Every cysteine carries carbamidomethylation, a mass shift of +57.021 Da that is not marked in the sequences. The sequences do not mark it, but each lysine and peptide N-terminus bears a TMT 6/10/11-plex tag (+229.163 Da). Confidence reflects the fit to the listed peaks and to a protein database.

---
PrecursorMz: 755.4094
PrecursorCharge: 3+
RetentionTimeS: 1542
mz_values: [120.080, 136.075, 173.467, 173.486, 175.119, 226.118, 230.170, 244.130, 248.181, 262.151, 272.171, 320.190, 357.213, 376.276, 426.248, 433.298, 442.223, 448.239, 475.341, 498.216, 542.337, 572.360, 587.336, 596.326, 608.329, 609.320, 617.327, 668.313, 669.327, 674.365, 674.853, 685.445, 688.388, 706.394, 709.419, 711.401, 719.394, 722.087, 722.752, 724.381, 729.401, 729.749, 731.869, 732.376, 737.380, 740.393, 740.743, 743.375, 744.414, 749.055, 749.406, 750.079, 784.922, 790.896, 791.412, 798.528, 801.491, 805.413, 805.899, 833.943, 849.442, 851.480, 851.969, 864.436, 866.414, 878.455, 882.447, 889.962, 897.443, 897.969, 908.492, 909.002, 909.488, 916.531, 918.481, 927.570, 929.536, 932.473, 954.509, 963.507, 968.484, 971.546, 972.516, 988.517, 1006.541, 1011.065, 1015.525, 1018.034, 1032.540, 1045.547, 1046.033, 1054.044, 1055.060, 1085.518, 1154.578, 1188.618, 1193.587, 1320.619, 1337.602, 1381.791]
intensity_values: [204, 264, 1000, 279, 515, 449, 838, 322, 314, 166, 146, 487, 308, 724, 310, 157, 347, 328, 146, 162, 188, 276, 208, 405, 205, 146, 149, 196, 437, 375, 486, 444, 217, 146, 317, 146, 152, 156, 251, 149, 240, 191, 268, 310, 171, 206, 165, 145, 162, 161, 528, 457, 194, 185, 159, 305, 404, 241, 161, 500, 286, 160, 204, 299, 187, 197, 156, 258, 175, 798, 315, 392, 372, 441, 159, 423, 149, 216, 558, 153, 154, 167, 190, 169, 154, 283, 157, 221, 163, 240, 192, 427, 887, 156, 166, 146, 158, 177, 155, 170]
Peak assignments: 175.119 is y1, 230.170 is whole tag, 272.171 is y2, 320.190 is y6++, 426.248 is y4, 442.223 is y8++, 572.360 is b3, 669.327 is y12++, 685.445 is b4, 749.406 is parent-H2O+++, 798.528 is b5, 866.414 is y8-NH3, 927.570 is b6, 988.517 is b16-NH3++, 1045.547 is b17++, 1320.619 is y12-NH3, 1381.791 is b10
Candidate: TLQIIEPELDEDGRPGPR - 99%
Modifications: only the fixed ones; Elemental formula: C95[13C]4H163N26[15N]O33; Theoretical neutral mass: 2263.2011 Da; Precursor error: +2.3 ppm; Backbone bonds with an ion: 9 of 17; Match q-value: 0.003; Protein match: Uncharacterized protein (CHLRE_01g051750v5, A0A2K3E840); Position in protein: 607-624; Protein's organism: Chlamydomonas reinhardtii

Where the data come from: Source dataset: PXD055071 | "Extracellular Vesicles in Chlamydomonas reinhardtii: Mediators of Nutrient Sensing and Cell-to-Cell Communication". Taxon: Chlamydomonas reinhardtii. The sample: material: extracellular vesicles from culture medium. For digestion, trypsin was used. Mass spectrometer: Orbitrap Fusion. Fragmentation method: HCD.